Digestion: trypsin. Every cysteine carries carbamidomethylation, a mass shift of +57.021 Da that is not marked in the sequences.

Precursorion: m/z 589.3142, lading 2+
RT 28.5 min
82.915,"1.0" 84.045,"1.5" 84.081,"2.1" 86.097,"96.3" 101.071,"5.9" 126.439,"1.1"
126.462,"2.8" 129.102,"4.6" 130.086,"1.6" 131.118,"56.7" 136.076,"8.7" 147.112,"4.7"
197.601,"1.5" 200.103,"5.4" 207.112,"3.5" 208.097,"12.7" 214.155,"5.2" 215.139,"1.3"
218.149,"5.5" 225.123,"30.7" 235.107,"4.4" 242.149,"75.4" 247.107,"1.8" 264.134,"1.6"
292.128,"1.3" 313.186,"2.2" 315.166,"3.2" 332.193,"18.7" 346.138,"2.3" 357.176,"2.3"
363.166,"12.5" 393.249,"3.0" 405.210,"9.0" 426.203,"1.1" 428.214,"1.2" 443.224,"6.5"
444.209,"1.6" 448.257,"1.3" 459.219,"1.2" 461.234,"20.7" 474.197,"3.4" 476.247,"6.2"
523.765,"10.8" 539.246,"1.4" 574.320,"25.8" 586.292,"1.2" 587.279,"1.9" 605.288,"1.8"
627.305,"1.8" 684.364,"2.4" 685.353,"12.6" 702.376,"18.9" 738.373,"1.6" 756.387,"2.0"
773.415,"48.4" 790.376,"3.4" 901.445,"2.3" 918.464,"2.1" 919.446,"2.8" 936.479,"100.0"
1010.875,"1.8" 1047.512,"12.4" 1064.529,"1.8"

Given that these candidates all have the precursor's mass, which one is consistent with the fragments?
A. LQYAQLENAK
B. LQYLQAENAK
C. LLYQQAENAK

The answer is LQYAQLENAK, option A. The number of matched b and y ions is 12 for A, 9 for B and 5 for C.

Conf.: 0.99
Matched peaks: 84.045 is imm. E-18; 84.081 is imm. K-17; 86.097 is imm. L/I; 101.071 is imm. Q; 129.102 is y1-18; 130.086 is y1-17; 136.076 is imm. Y; 147.112 is y1; 200.103 is internal-AQ; 207.112 is internal-YA-28; 214.155 is a2; 218.149 is y2; 225.123 is b2-17; 235.107 is internal-YA; 242.149 is b2; 264.134 is internal-QY-28; 292.128 is internal-QY; 313.186 is internal-AQL; 315.166 is y3-17; 332.193 is y3; 357.176 is internal-LEN; 363.166 is internal-QYA; 405.210 is b3; 428.214 is internal-LENA; 443.224 is y4-18; 444.209 is y4-17; 448.257 is a4; 459.219 is b4-17; 461.234 is y4; 476.247 is b4; 523.765 is y9-18^2+; 574.320 is y5; 586.292 is b5-18; 587.279 is b5-17; 684.364 is y6-18; 685.353 is y6-17; 702.376 is y6; 756.387 is y7-17; 773.415 is y7; 918.464 is y8-18; 919.446 is y8-17; 936.479 is y8; 1047.512 is y9-17; 1064.529 is y9